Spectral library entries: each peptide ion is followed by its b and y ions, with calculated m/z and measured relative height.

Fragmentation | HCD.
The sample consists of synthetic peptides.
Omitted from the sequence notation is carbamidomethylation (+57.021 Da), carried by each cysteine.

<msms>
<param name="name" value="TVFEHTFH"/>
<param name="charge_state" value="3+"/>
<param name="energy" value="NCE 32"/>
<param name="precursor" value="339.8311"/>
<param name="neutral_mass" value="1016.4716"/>
<m_z>156.077 201.123 271.130 303.145 335.651 358.174 404.193 409.185 541.252 670.294 817.363</m_z>
<height>100 5 27 33 6 2 31 8 17 7 4</height>
<ann>"y1" "b2" "y4++" "y2" "y5++" "b6++" "y3" "y6++" "y4" "y5" "y6"</ann>
</msms>

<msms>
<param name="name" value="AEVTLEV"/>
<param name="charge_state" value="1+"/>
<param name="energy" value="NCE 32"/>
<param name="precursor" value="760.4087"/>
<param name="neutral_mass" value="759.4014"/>
<m_z>118.086 201.087 247.129 300.155 360.213 401.203 461.261 514.287 560.329 643.330</m_z>
<height>2 100 20 51 10 63 5 15 2 7</height>
<ann>"y1" "b2" "y2" "b3" "y3" "b4" "y4" "b5" "y5" "b6"</ann>
</msms>

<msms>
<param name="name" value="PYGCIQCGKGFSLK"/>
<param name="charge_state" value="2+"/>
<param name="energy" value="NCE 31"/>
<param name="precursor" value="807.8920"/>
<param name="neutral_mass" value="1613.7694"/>
<m_z>147.113 260.197 261.123 318.145 347.229 478.175 494.297 551.319 569.308 591.260 649.323 677.834 679.414 719.318 734.839 736.435 759.366 879.349 896.466 1024.524 1064.465 1121.487 1137.609 1268.555 1297.639 1354.661 1468.671 1517.724</m_z>
<height>33 22 52 48 37 67 11 52 7 30 15 100 11 26 7 41 85 11 70 63 15 4 44 11 22 81 7 19</height>
<ann>"y1" "y2" "b2" "b3" "y3" "b4" "y4" "y5" "y10++" "b5" "y11++" "y12++" "y6" "b6" "b13++" "y7" "y13++" "b7" "y8" "y9" "b9" "b10" "y10" "b11" "y11" "y12" "b13" "y13"</ann>
</msms>

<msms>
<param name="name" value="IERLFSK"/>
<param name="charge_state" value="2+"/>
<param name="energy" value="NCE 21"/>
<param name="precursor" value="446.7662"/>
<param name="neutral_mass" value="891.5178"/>
<m_z>147.113 234.145 243.134 325.703 373.713 381.213 390.224 399.235 494.297 512.319 650.398 659.388 746.420 779.441</m_z>
<height>53 47 13 23 5 9 12 10 6 13 25 67 100 29</height>
<ann>"y1" "y2" "b2" "y5++" "b6++" "y3" "y6++" "b3" "y4" "b4" "y5" "b5" "b6" "y6"</ann>
</msms>

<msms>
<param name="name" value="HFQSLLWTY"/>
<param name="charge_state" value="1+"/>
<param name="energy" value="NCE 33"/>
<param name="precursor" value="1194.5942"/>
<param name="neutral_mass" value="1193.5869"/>
<m_z>285.135 413.193 500.225 613.309 726.393 912.473 1013.520</m_z>
<height>100 37 47 62 76 16 8</height>
<ann>"b2" "b3" "b4" "b5" "b6" "b7" "b8"</ann>
</msms>

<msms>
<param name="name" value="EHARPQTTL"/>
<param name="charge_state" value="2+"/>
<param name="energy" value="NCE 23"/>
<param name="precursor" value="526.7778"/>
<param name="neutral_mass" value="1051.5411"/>
<m_z>132.102 233.150 267.109 334.197 338.146 360.183 410.707 461.230 462.256 494.247 559.309 715.410 719.358 786.447 820.406 921.454</m_z>
<height>9 37 57 10 11 4 26 100 46 28 44 24 14 80 14 6</height>
<ann>"y1" "y2" "b2" "y3" "b3" "b6++" "b7++" "b8++" "y4" "b4" "y5" "y6" "b6" "y7" "b7" "b8"</ann>
</msms>

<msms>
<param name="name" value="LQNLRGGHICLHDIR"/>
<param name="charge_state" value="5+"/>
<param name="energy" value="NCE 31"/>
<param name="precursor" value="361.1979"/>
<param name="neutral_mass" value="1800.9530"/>
<m_z>175.119 242.150 270.648 288.203 327.190 355.187 374.194 393.201 403.230 407.205 438.744 445.235 463.747 482.930 520.944 532.277 540.289 589.298 653.373 813.404 926.488</m_z>
<height>18 2 16 100 3 8 9 4 33 15 3 3 9 3 2 2 23 2 14 14 3</height>
<ann>"y1" "b2" "y4++" "y2" "y5++" "y8+++" "y9+++" "y10+++" "y3" "y6++" "b8++" "y11+++" "y7++" "y12+++" "y13+++" "y8++" "y4" "y10++" "y5" "y6" "y7"</ann>
</msms>

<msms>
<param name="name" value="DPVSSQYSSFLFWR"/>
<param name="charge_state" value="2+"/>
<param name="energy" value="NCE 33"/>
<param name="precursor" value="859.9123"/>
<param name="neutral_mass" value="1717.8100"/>
<m_z>175.119 213.087 312.155 361.198 399.187 486.219 508.267 614.278 621.351 768.419 777.341 802.399 855.451 864.373 942.483 1105.547 1233.605 1320.637 1407.669 1506.738</m_z>
<height>17 63 53 17 25 3 20 9 11 10 8 2 21 2 53 58 29 52 100 12</height>
<ann>"y1" "b2" "b3" "y2" "b4" "b5" "y3" "b6" "y4" "y5" "b7" "y13++" "y6" "b8" "y7" "y8" "y9" "y10" "y11" "y12"</ann>
</msms>

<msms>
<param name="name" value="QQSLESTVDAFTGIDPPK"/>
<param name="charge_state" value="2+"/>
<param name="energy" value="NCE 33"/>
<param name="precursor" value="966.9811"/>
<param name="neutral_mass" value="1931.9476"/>
<m_z>147.113 244.166 257.124 341.218 344.156 456.245 457.241 586.283 626.351 727.398 874.467 945.504 1060.531 1159.599 1260.647 1347.679 1476.722 1676.838</m_z>
<height>3 16 10 100 4 5 2 2 6 7 5 8 11 7 5 9 5 2</height>
<ann>"y1" "y2" "b2" "y3" "b3" "y4" "b4" "b5" "y6" "y7" "y8" "y9" "y10" "y11" "y12" "y13" "y14" "y16"</ann>
</msms>